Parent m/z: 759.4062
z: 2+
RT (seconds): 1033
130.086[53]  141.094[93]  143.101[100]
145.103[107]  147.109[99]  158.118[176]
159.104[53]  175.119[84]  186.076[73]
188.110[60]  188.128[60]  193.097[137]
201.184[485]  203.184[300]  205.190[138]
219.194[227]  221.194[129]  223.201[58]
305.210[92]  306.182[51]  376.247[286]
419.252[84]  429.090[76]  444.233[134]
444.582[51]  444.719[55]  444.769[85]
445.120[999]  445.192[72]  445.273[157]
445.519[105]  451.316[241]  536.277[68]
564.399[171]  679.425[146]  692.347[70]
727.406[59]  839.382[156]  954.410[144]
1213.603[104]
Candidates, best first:
- [iTRAQ8plex]-AC[Carbamidomethyl]STN[Deamidated]DLK[iTRAQ8plex] 98%
Modifications: an iTRAQ 8-plex tag on the N-terminus, carbamidomethylation on C2, deamidation on N5 and an iTRAQ 8-plex tag on K8 | Bonds covered: 5 of 7 | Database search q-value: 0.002 | Source protein: Poly [ADP-ribose] polymerase 1 (Parp1, P27008) | Location: 256-263 | Observed mass: 1516.798 Da
Fragment assignments: 451.316 y1 | 564.399 y2 | 679.425 y3 | 376.247 b1 | 536.277 b2 | 839.382 b5 | 954.410 b6 | 445.192 int. TN[Deamidated]DL | 305.210 intact tag

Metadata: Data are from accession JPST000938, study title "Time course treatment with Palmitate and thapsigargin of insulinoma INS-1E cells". The sample under study is from Rattus rattus. The protein sample was treated with trypsin for digestion. The mass spectrometer used was LTQ Orbitrap Velos, with HCD as the fragmentation method.